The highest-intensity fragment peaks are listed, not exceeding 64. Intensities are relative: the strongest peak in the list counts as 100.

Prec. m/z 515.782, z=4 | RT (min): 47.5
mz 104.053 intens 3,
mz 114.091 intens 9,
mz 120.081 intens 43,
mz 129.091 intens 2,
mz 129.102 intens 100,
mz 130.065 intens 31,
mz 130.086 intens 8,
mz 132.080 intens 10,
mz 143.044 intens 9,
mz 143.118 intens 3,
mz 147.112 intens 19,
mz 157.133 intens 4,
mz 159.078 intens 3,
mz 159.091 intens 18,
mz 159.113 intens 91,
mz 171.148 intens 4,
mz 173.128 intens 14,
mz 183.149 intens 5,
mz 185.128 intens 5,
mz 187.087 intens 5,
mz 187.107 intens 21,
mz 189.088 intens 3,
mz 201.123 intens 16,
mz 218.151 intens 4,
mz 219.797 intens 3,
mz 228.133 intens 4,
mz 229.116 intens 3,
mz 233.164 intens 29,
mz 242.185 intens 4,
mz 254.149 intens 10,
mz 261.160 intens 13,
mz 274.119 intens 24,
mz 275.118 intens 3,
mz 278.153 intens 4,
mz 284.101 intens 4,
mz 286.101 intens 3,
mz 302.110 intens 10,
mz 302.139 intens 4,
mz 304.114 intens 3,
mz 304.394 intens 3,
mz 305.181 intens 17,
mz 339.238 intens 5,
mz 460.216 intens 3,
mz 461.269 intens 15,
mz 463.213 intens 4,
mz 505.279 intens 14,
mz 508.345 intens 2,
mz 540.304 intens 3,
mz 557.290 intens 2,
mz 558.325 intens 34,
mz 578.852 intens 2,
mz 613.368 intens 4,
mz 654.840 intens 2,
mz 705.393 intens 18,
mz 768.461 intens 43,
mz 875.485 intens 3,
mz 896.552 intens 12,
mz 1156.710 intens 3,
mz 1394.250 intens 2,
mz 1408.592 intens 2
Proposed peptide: SVDWTSDIFIKPLPGVSAK (prob. 0.99)
PTMs: none
Calculated mass: 2059.0990 Da
Intensity explained: 75%
Backbone bonds with an ion: 10 of 18
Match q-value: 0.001
Protein: Peridinin-chlorophyll a-binding protein (PCP, A0A2U8YM09)
Location: 236-254
Measured neutral mass: 2059.099 Da
Fragment matches:
mz 104.053 intens 3 <?>,
mz 114.091 intens 9 <?>,
mz 120.081 intens 43 <Imm-F>,
mz 129.091 intens 2 <?>,
mz 129.102 intens 100 <y1-H2O>,
mz 130.065 intens 31 <?>,
mz 130.086 intens 8 <y1-NH3>,
mz 132.080 intens 10 <?>,
mz 143.044 intens 9 <?>,
mz 143.118 intens 3 <?>,
mz 147.112 intens 19 <y1>,
mz 157.133 intens 4 <?>,
mz 159.078 intens 3 <?>,
mz 159.091 intens 18 <Imm-W>,
mz 159.113 intens 91 <a2>,
mz 171.148 intens 4 <?>,
mz 173.128 intens 14 <?>,
mz 183.149 intens 5 <?>,
mz 185.128 intens 5 <?>,
mz 187.087 intens 5 <?>,
mz 187.107 intens 21 <b2>,
mz 189.088 intens 3 <int. TS>,
mz 201.123 intens 16 <y2-NH3>,
mz 218.151 intens 4 <y2>,
mz 219.797 intens 3 <?>,
mz 228.133 intens 4 <?>,
mz 229.116 intens 3 <int. DI>,
mz 233.164 intens 29 <int. IF-CO>,
mz 242.185 intens 4 <int. IK>,
mz 254.149 intens 10 <int. PGV>,
mz 261.160 intens 13 <int. IF>,
mz 274.119 intens 24 <int. DW-CO>,
mz 275.118 intens 3 <?>,
mz 278.153 intens 4 <?>,
mz 284.101 intens 4 <?>,
mz 286.101 intens 3 <int. TSD-H2O>,
mz 302.110 intens 10 <int. DW>,
mz 302.139 intens 4 <b3>,
mz 304.114 intens 3 <int. TSD>,
mz 304.394 intens 3 <?>,
mz 305.181 intens 17 <y3>,
mz 339.238 intens 5 <int. IKP>,
mz 460.216 intens 3 <?>,
mz 461.269 intens 15 <y5>,
mz 463.213 intens 4 <?>,
mz 505.279 intens 14 <?>,
mz 508.345 intens 2 <?>,
mz 540.304 intens 3 <y6-H2O>,
mz 557.290 intens 2 <?>,
mz 558.325 intens 34 <y6>,
mz 578.852 intens 2 <y11++>,
mz 613.368 intens 4 <?>,
mz 654.840 intens 2 <?>,
mz 705.393 intens 18 <?>,
mz 768.461 intens 43 <y8>,
mz 875.485 intens 3 <?>,
mz 896.552 intens 12 <y9>,
mz 1156.710 intens 3 <y11>,
mz 1394.250 intens 2 <?>,
mz 1408.592 intens 2 <?>

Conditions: Species: Prorocentrum donghaiense. The sample: material: cells (field phytoplankton); setting: coastal sea, dinoflagellate bloom area; extract: tryptic peptides, high-pH reversed-phase fraction. Digestion: trypsin. MS/MS on Q Exactive HF, fragmentation by HCD.